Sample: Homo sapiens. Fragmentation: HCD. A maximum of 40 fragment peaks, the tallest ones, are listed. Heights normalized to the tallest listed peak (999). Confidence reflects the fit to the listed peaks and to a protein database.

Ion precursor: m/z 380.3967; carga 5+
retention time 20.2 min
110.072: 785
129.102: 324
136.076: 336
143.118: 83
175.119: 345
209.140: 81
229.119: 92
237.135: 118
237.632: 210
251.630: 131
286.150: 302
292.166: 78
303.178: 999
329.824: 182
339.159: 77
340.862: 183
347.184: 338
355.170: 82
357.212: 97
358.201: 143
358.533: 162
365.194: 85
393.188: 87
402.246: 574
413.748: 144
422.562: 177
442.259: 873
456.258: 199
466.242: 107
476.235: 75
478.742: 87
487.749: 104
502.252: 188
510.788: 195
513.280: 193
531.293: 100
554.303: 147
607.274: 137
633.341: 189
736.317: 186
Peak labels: 175.119 is y(1); 456.258 is y(4); 413.748 is y(7)++; 442.259 is y(8)++; 510.788 is y(9)++; 340.862 is y(9)+++; 554.303 is y(10)++; 633.341 is y(12)++; 422.562 is y(12)+++; 466.242 is y(13)+++; 237.135 is b(2); 365.194 is b(3); 502.252 is b(4); 251.630 is b(4)++; 339.159 is b(9)+++; 347.184 is b(3)-H2O; 209.140 is a(2); 110.072 is immonium H
Peptide call: HVQHMGTSHGITRPSPR, 99%
Calculated monoisotopic mass: 1896.9489 Da; Mass error: -1.0 ppm; Matched intensity: 48%; Cleavages seen: 10 of 16; Species: Homo sapiens